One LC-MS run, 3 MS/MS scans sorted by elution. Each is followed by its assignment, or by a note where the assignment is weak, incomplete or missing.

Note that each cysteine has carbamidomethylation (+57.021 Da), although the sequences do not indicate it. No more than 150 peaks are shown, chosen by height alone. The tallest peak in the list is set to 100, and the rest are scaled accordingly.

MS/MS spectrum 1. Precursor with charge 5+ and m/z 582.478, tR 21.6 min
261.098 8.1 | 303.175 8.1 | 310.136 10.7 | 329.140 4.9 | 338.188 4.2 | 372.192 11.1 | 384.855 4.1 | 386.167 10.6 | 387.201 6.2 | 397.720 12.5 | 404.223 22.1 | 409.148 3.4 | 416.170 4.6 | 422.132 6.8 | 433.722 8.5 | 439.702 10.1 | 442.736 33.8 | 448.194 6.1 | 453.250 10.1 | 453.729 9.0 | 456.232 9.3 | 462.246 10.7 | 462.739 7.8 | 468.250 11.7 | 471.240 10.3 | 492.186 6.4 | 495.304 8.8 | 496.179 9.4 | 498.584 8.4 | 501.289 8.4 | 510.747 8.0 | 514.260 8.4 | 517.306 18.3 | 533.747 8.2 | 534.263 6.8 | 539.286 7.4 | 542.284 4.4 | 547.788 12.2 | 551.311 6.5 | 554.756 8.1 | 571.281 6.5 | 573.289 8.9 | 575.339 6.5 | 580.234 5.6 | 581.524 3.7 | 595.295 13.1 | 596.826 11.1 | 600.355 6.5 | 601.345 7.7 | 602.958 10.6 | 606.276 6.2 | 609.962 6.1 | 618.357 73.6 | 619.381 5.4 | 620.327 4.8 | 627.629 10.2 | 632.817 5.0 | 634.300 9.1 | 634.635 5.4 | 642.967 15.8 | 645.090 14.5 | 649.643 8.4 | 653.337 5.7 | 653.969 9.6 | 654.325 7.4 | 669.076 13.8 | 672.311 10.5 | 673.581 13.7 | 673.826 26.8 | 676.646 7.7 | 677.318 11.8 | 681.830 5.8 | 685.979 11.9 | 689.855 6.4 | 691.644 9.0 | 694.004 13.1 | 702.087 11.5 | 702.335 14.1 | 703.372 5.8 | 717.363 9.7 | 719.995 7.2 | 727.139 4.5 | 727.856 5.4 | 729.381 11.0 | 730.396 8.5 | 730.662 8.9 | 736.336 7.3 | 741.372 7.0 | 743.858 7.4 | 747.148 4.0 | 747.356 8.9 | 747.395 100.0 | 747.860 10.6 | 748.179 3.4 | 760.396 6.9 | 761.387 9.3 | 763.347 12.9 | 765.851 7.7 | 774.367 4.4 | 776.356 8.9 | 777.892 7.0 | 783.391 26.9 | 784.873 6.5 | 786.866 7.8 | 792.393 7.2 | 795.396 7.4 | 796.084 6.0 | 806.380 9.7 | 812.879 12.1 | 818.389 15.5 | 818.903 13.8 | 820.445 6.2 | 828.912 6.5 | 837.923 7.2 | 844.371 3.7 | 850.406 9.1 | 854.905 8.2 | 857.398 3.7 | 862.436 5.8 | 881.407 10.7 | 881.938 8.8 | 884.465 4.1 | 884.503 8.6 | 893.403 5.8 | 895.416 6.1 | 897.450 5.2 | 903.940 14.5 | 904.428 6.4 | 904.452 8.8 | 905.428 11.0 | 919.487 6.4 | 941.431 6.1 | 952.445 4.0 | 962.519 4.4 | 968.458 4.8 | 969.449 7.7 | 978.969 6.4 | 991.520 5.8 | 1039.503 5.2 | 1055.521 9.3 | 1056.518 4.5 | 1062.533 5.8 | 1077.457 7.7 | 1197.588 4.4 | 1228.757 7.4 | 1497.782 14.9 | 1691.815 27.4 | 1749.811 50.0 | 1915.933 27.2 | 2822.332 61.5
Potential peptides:
1. SMNNVGRPTRPEAAN(deam)DAANGHETLTGAR, probability 35%
2. SMNNVGRPTRPEAANDAAN(deam)GHETLTGAR, probability 25%
3. SMN(deam)NVGRPTRPEAANDAANGHETLTGAR, probability 5%
4. SMNN(deam)VGRPTRPEAANDAANGHETLTGAR, probability 5%
Peak identities (best match): y3 (303.18), y4-NH3 (387.20), y4 (404.22), y8-H2O²⁺ (433.72), y8²⁺ (442.74), y9-H2O²⁺ (462.25), y9²⁺ (471.24), y5 (517.31), y6-H2O (600.36), y6 (618.36), y7-H2O (729.38), b14²⁺ (741.37), y7 (747.40), y16-H2O²⁺ (776.36), y8 (884.47), y26³⁺ (897.45), y10 (1055.52), y10 iso1 (1056.52), y12 (1197.59)

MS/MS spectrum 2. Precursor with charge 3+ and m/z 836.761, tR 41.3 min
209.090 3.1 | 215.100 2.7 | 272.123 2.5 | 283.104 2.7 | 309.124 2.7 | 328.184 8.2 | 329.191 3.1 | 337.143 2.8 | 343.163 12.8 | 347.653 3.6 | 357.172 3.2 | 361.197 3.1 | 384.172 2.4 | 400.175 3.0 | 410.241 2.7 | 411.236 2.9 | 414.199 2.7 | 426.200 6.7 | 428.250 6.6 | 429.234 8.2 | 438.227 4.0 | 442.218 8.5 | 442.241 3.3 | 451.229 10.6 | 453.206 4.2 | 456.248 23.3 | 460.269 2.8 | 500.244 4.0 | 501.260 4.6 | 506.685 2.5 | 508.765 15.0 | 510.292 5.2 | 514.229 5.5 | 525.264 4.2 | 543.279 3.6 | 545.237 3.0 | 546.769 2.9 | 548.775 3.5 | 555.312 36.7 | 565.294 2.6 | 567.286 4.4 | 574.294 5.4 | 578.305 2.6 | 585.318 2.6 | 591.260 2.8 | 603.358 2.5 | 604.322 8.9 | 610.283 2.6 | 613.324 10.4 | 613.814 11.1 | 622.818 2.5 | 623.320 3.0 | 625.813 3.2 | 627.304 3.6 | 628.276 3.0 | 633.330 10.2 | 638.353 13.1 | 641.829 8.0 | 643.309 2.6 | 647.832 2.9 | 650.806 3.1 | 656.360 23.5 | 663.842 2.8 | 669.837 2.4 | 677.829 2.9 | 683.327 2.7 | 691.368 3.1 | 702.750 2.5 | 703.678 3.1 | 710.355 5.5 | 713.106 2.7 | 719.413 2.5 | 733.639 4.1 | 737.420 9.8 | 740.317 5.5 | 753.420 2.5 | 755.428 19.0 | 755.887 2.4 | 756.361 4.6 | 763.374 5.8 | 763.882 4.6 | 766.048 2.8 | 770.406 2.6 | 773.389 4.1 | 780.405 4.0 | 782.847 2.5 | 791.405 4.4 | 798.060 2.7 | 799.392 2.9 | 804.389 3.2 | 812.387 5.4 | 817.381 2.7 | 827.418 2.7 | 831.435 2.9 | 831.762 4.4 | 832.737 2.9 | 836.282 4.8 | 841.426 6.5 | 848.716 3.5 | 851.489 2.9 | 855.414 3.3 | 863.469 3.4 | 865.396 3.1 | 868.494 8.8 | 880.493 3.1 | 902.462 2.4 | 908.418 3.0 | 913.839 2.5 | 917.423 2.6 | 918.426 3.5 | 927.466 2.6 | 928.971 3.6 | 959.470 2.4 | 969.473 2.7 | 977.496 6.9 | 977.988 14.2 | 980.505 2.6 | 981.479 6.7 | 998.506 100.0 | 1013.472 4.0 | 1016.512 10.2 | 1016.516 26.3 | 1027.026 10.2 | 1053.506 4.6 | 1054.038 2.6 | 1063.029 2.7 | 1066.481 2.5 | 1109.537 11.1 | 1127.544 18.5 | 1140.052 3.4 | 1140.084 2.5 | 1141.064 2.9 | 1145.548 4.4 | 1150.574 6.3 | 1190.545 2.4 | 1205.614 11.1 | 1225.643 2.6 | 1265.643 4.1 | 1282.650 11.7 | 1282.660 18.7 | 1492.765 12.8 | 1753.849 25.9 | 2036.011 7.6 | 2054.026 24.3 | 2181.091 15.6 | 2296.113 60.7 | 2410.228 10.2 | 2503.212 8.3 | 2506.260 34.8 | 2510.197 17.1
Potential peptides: unidentified

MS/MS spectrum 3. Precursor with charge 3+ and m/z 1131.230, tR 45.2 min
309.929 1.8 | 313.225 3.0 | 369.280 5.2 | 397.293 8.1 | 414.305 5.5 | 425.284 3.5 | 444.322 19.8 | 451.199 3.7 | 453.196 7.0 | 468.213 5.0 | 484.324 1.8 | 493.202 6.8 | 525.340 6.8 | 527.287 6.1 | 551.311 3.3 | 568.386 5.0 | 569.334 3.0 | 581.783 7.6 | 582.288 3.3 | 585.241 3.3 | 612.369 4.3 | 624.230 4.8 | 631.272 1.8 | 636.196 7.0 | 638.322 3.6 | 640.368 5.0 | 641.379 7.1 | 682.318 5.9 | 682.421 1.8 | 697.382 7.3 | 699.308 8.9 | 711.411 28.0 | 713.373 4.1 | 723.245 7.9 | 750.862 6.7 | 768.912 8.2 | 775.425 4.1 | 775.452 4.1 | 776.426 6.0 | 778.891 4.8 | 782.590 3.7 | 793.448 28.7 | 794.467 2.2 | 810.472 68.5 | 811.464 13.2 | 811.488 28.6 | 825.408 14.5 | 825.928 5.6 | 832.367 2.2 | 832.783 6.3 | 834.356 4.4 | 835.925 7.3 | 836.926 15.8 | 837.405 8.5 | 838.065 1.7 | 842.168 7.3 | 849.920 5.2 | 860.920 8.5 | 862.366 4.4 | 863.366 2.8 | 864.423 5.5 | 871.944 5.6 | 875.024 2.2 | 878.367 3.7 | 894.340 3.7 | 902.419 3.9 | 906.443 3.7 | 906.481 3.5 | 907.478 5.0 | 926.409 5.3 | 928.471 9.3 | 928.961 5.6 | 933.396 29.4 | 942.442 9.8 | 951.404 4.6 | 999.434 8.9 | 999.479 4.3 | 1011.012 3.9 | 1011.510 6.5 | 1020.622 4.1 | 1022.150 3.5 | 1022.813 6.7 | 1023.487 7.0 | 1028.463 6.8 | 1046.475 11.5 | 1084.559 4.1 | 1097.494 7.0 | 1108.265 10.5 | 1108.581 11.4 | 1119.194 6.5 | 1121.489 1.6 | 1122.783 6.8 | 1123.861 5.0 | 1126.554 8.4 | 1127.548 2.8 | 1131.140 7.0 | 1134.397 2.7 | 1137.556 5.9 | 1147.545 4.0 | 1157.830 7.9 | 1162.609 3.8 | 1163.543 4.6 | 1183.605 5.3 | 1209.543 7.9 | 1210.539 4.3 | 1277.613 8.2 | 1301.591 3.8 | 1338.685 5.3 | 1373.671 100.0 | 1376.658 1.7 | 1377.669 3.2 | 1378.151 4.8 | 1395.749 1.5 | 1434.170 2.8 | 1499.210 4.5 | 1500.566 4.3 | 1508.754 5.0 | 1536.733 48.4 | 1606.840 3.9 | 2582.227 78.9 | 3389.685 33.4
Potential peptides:
1. VALLQDGIPLN(deam)DSGNYAIYPNQQMDSELIAK, probability 55%
2. VALLQDGIPLNDSGN(deam)YAIYPNQQMDSELIAK, probability 35%
Peak identities (best match): y3-H2O (313.23), y4 (444.32), b5 (525.34), y10²⁺ (581.78), y10²⁺ iso1 (582.29), a6 (612.37), b6 (640.37), b7 (697.38), y7 (775.43), b8-NH3 (793.45), b8 (810.47), y14²⁺ (825.41), y15²⁺ (860.92), y8 (906.44), y17²⁺ (999.48), b10 (1020.62), y12 (1373.67), y25²⁺ (1376.66), b14-NH3 (1377.67), y26²⁺ (1434.17), b15 (1508.75), y13 (1536.73), y23 (2582.23)

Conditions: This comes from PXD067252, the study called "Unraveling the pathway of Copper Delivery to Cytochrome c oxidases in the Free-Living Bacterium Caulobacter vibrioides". Biological source: Caulobacter vibrioides NA1000. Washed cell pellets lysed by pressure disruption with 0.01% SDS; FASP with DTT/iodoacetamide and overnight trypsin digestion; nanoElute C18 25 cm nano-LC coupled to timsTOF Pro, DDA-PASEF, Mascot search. Sample conditions: strain: NA1000; material: whole cells. Proteolysis: trypsin. Instrument used: timsTOF Pro.